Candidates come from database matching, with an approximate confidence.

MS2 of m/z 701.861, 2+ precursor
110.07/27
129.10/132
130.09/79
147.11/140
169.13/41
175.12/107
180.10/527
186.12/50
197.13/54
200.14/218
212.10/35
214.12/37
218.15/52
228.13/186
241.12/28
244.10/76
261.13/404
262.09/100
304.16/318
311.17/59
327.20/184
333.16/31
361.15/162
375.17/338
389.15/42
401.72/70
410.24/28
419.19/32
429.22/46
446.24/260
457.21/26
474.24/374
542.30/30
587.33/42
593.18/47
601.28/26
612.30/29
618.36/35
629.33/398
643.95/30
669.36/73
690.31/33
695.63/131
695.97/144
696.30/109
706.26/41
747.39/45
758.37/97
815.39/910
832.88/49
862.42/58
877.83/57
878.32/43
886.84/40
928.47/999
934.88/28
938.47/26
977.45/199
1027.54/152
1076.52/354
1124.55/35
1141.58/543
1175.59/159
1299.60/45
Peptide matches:
1. NLVVDDEAATSLR: 95%
Intensity explained: 16%; Bond coverage: 6 of 12; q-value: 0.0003; Protein match: Collagen alpha-1(XIV) chain (Col14a1, A6HRH1); Neutral mass: 1401.707 Da; Residues the ladder does not order: N1-L2, D6-E7, A8-L12
Annotation:
mz,ion
175.12,y1 +R
618.36,y6
862.42,y8 +DE
977.45,y9 +D
1076.52,y10 +V
1175.59,y11 +V
228.13,b2 +NL
327.20,b3 +V
200.14,a2
Another precursor seems to contribute: IM(+15.99)NVIGEPIDER, charge 2, m/z 701.36; its peaks: b2 261.13, y2 304.16, b3 375.17, y3 419.19, b4 474.24, b5 587.33, y5 629.33, y6 758.37, y7 815.39, y8 928.47, y9 1027.54, y10 1141.58

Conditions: Organism of origin: Rattus norvegicus. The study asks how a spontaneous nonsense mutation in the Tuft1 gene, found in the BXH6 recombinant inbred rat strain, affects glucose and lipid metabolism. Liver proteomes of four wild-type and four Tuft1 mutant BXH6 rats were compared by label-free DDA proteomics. Proteins were digested with trypsin. Instrument: Orbitrap Exploris 480 (fragmentation by HCD).